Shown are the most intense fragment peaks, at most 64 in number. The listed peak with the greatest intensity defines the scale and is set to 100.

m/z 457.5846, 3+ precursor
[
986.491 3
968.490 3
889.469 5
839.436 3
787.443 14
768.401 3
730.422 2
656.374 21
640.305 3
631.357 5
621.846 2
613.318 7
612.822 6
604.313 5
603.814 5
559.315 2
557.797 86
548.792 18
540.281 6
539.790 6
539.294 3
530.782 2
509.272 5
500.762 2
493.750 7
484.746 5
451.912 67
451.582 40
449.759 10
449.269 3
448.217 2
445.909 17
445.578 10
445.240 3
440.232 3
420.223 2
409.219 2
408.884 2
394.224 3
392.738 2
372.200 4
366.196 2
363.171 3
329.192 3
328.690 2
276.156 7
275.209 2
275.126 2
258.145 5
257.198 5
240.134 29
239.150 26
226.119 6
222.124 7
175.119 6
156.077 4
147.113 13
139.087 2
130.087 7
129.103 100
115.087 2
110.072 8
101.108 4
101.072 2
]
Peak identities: 101.072 (a1), 101.108 (K immonium), 129.103 (y1-18), 130.087 (y1-17), 147.113 (y1), 226.119 (int(PQ)), 239.150 (b2-18), 240.134 (b2-17), 258.145 (y2-18), 276.156 (y2), 372.200 (y9(3+)), 445.240 (y7(2+)), 451.582 (parent-18(3+)), 451.912 (parent-17(3+)), 500.762 (y8-17(2+)), 509.272 (y8(2+)), 539.294 (b9-18(2+)), 539.790 (b9-17(2+)), 548.792 (y9-18(2+)), 557.797 (y9(2+)), 603.814 (b10-18(2+)), 604.313 (b10-17(2+)), 612.822 (b10(2+)), 613.318 (b10(2+) iso1), 621.846 (y10(2+)), 889.469 (y7)
Leading candidate: QKPQAERKEEK (firm, 99%)
Molecular formula: C57H99N19O20
Calculated mass: 1369.7314 Da
Precursor mass error: +0.4 ppm
Share of listed intensity explained: 72%
Bonds covered: 6 of 10
Species: Homo sapiens
Observed mass: 1369.732 Da
Order not fixed by the main ion series: A5-E9

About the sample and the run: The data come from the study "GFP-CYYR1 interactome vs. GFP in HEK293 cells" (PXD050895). The material is from Homo sapiens. Sample conditions: strain: HEK293; material: cell lysate; extract: GFP-Trap affinity pull-down. The peptides come from proteins digested with trypsin. Data were collected with HCD fragmentation on Q Exactive HF-X.